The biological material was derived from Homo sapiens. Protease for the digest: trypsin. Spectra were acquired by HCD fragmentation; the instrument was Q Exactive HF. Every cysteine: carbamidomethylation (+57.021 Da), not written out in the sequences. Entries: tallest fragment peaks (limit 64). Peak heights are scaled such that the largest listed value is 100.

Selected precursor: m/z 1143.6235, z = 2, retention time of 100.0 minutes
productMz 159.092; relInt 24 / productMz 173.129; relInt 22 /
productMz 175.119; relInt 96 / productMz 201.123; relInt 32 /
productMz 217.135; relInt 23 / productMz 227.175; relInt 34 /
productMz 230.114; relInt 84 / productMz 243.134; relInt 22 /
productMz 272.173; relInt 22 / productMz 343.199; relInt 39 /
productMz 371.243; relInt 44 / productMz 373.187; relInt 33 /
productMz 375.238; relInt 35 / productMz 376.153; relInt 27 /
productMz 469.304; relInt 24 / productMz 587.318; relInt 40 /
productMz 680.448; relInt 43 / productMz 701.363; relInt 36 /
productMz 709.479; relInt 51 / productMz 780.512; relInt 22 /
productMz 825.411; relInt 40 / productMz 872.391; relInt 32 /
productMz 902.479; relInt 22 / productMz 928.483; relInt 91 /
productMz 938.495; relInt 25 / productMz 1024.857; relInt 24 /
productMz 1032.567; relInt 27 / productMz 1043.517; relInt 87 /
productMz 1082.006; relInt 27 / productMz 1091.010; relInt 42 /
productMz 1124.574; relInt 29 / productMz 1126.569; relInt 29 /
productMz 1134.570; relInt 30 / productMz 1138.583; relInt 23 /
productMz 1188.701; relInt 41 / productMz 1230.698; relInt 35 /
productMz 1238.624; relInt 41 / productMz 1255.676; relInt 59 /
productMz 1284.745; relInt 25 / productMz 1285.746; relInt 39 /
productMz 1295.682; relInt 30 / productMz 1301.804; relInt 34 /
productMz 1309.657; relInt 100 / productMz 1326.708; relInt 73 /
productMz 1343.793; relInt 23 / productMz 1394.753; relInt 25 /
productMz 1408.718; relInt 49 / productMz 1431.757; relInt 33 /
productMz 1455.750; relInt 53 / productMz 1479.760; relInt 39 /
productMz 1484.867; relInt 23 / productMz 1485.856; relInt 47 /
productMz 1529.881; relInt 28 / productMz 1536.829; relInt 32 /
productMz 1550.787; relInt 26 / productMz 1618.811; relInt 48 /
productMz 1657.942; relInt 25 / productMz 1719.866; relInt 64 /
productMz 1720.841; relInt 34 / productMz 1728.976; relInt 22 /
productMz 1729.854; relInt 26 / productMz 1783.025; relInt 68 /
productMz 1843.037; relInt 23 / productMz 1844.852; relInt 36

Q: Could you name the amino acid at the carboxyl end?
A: R (arginine).

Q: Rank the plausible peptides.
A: PFQANAQDIINFFAPLKPVR
How sure: firm

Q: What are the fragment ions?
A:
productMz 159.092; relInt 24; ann ? / productMz 173.129; relInt 22; ann ? /
productMz 175.119; relInt 96; ann y1 / productMz 201.123; relInt 32; ann ? /
productMz 217.135; relInt 23; ann a2 / productMz 227.175; relInt 34; ann ? /
productMz 230.114; relInt 84; ann ? / productMz 243.134; relInt 22; ann ? /
productMz 272.173; relInt 22; ann ? / productMz 343.199; relInt 39; ann ? /
productMz 371.243; relInt 44; ann y3 / productMz 373.187; relInt 33; ann b3 /
productMz 375.238; relInt 35; ann ? / productMz 376.153; relInt 27; ann ? /
productMz 469.304; relInt 24; ann ? / productMz 587.318; relInt 40; ann ? /
productMz 680.448; relInt 43; ann ? / productMz 701.363; relInt 36; ann ? /
productMz 709.479; relInt 51; ann y6 / productMz 780.512; relInt 22; ann y7 /
productMz 825.411; relInt 40; ann ? / productMz 872.391; relInt 32; ann b8 /
productMz 902.479; relInt 22; ann ? / productMz 928.483; relInt 91; ann ? /
productMz 938.495; relInt 25; ann ? / productMz 1024.857; relInt 24; ann ? /
productMz 1032.567; relInt 27; ann ? / productMz 1043.517; relInt 87; ann ? /
productMz 1082.006; relInt 27; ann ? / productMz 1091.010; relInt 42; ann ? /
productMz 1124.574; relInt 29; ann ? / productMz 1126.569; relInt 29; ann ? /
productMz 1134.570; relInt 30; ann ? / productMz 1138.583; relInt 23; ann ? /
productMz 1188.701; relInt 41; ann y10 / productMz 1230.698; relInt 35; ann ? /
productMz 1238.624; relInt 41; ann ? / productMz 1255.676; relInt 59; ann ? /
productMz 1284.745; relInt 25; ann y11-17 / productMz 1285.746; relInt 39; ann y11-17 M+1 /
productMz 1295.682; relInt 30; ann ? / productMz 1301.804; relInt 34; ann ? /
productMz 1309.657; relInt 100; ann ? / productMz 1326.708; relInt 73; ann ? /
productMz 1343.793; relInt 23; ann ? / productMz 1394.753; relInt 25; ann ? /
productMz 1408.718; relInt 49; ann ? / productMz 1431.757; relInt 33; ann ? /
productMz 1455.750; relInt 53; ann ? / productMz 1479.760; relInt 39; ann ? /
productMz 1484.867; relInt 23; ann ? / productMz 1485.856; relInt 47; ann ? /
productMz 1529.881; relInt 28; ann y13 / productMz 1536.829; relInt 32; ann ? /
productMz 1550.787; relInt 26; ann ? / productMz 1618.811; relInt 48; ann ? /
productMz 1657.942; relInt 25; ann y14 / productMz 1719.866; relInt 64; ann ? /
productMz 1720.841; relInt 34; ann ? / productMz 1728.976; relInt 22; ann y15 /
productMz 1729.854; relInt 26; ann ? / productMz 1783.025; relInt 68; ann ? /
productMz 1843.037; relInt 23; ann y16 / productMz 1844.852; relInt 36; ann ?

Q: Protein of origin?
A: G-rich sequence factor 1 (GRSF1, Q12849), residues 409 to 428.

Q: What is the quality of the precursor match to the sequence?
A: By calculation the m/z is 1143.6233, which means an error of +0.2 ppm.

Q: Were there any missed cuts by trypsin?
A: Missed cleavages: none.